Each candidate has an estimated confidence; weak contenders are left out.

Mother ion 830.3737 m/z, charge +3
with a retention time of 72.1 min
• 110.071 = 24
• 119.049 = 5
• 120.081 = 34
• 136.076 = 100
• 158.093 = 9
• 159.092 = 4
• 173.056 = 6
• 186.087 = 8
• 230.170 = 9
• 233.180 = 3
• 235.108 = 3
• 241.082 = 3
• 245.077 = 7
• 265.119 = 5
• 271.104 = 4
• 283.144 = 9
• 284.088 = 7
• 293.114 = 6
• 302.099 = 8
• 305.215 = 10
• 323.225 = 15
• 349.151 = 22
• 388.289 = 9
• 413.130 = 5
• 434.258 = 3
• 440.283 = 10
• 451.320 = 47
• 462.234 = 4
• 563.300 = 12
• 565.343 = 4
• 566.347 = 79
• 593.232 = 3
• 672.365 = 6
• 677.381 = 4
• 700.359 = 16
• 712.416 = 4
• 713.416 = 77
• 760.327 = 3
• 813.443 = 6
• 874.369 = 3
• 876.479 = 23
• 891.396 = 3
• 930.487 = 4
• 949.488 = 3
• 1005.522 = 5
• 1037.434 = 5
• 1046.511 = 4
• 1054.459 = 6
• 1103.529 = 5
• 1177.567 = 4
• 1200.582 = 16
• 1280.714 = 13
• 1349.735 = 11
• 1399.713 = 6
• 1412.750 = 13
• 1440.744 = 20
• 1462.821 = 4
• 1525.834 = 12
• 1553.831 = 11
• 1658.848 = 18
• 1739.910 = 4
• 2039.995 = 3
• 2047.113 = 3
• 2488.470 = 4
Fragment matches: y1 at 451.320, y2 at 566.347, y3 at 713.416, y4 at 876.479, y5 at 1005.522, y7 at 1177.567, b2 at 186.087, b3 at 349.151, b4 at 462.234, b8 at 891.396, b9 at 1054.459, y6-17 at 1103.529, b7-17 at 760.327, b8-17 at 874.369, b9-17 at 1037.434, a2 at 158.093, internal-GD at 173.056, internal-AY at 235.108, internal-DE at 245.077, internal-YE-28 at 265.119, internal-EGD-18 at 284.088, internal-YE at 293.114, internal-EGD at 302.099, imm F at 120.081, imm Y at 136.076, intact tag at 305.215
Peptide: NAYLNNSNYEEGDEYFDK(tmtpro), confident, 99%
Elemental formula: C103[13C]7H154N24[15N]2O40
Intensity explained: 61%
Measured neutral mass: 2488.099 Da
Stretches of unproven order: N1-A2, N5-N8, G12-D13

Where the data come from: Sample species: Rattus norvegicus. Recorded for this sample: material: hippocampus; time: young adult (8 weeks old at start); tmt mix: ethanol gavage and water gavage rats; fraction: 2. enzyme=trypsin. The instrument in this experiment was Q Exactive HF.